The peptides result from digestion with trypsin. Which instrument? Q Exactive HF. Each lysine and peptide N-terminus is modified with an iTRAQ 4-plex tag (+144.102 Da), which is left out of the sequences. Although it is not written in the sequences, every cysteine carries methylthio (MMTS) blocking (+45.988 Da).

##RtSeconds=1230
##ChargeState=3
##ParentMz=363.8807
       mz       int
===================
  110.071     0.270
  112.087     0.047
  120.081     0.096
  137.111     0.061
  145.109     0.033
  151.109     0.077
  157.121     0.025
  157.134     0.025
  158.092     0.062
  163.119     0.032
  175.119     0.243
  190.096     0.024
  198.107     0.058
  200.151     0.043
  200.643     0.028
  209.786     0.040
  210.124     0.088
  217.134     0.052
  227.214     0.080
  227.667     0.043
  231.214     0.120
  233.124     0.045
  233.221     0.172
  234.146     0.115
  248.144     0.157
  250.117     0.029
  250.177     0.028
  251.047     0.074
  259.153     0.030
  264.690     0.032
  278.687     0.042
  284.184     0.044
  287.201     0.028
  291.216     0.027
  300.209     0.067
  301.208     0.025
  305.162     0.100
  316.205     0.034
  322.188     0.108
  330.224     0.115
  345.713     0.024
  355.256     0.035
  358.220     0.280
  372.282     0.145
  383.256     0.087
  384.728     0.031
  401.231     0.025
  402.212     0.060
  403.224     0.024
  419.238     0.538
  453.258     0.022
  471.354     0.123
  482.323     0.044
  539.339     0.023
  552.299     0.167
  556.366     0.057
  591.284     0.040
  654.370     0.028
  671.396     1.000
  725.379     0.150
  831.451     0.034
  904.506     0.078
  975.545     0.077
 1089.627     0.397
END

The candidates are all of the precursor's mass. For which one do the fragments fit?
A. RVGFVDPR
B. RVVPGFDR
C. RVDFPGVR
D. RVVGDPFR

Candidate D.

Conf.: 0.99
Ion assignments:
mz,ion
671.40,b5
419.24,y3
1089.63,precursor
175.12,y1
372.28,a2
471.35,a3
322.19,y2
305.16,y2-NH3
120.08,imm. F
210.12,y3^2
383.26,b2-NH3
151.11,b1^2
158.09,y1-NH3
402.21,y3-NH3
556.37,b4
112.09,imm. R-NH3
482.32,b3-NH3
278.69,b4^2
591.28,y5
145.11,whole tag
384.73,b6^2
654.37,b5-NH3
200.64,b2^2
250.18,b3^2
401.23,y3-H2O
301.21,b1
539.34,b4-NH3